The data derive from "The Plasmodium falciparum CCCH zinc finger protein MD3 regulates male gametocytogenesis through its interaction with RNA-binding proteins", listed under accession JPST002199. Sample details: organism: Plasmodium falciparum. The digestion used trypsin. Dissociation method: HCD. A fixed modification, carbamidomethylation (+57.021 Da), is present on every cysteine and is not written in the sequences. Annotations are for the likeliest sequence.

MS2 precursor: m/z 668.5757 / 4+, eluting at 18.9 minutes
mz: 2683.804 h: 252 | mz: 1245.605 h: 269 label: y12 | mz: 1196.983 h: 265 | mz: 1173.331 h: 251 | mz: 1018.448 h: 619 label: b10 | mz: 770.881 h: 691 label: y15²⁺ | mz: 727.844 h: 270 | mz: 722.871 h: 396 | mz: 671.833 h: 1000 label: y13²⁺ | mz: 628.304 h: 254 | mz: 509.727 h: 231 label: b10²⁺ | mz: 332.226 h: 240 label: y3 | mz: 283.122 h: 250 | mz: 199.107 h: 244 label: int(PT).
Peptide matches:
1. NKDAESSTGQIPTPTESSHGISDGKK, 60%